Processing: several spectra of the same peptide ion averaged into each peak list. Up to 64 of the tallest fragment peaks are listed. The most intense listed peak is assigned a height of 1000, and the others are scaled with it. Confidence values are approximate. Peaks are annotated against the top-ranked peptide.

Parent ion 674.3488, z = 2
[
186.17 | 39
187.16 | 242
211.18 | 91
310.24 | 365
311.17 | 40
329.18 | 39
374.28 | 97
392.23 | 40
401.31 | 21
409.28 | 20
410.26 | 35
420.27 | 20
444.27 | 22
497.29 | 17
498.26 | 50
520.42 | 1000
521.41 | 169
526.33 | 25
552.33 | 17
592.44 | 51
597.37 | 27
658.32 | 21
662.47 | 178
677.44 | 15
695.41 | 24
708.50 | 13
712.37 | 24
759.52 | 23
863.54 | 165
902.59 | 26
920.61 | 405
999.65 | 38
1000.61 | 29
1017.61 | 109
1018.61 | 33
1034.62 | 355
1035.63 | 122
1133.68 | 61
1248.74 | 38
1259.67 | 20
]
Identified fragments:
mz,ion
310.24,y2 +YK
520.42,y4 +PI
662.47,y6 +AA
863.54,y8 +SN
920.61,y9 +G
1034.62,y10 +N
1133.68,y11 +V
1248.74,y12 +D
759.52,y7-NH3
902.59,y9-H2O
1017.61,y10-NH3
410.26,b4-H2O
187.16,a2
658.32,a7
521.41,y4 isotope
1018.61,y10-NH3 isotope
1035.63,y10 isotope
Assignment: VDVNGSNAAPIYK
Assignment confidence: 0.99
Calculated monoisotopic mass: 1346.6830 Da | Matched intensity: 81% | Bond coverage: 8 of 12

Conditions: The analysed material came from Zea mays. The data were collected using HCD fragmentation. The fragment scans are low resolution (about ±0.5 m/z).